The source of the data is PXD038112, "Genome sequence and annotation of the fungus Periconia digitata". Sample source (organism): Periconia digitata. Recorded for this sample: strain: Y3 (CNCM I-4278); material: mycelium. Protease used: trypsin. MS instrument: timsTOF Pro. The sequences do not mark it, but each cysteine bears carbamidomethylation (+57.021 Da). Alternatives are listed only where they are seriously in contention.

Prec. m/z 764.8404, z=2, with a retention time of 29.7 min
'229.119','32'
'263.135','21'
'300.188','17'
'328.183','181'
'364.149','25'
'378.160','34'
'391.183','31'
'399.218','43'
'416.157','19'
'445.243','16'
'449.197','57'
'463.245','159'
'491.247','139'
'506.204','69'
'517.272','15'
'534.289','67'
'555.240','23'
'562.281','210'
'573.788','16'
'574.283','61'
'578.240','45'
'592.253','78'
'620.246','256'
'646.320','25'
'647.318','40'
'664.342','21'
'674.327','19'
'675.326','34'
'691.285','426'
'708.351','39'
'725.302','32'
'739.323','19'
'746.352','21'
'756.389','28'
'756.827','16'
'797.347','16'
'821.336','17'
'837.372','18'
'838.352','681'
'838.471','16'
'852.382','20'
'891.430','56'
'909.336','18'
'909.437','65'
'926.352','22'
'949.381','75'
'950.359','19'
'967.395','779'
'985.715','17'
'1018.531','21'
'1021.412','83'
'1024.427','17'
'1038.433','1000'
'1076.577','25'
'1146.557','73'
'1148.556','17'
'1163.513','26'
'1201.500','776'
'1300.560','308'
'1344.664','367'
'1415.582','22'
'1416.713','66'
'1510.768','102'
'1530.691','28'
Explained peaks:
b2	229.119
int(VY)	263.135
a3	300.188
b3	328.183
int(YAE)	364.149
y3	391.183
int(DVYA)	449.197
b4	491.247
y4	506.204
a5	534.289
b5	562.281
y10-H2O++	592.253
y5	620.246
y6	691.285
y7-NH3	821.336
y7	838.352
b8-H2O	891.430
b8	909.437
y8-H2O	949.381
y8-NH3	950.359
y8	967.395
y9-NH3	1021.412
y9	1038.433
y10	1201.500
y11	1300.560
y12	1415.582
Candidates:
1. LDVYAEFANDDEK	confident, 99%
Modifications: none
Elemental formula: C67H97N15O26
Calculated mass: 1527.6729 Da
Cleavages seen: 10 of 12
Source protein: Heat shock protein Hsp88 (PDIGIT_LOCUS334, A0A9W4U1M1)
Measured neutral mass: 1527.666 Da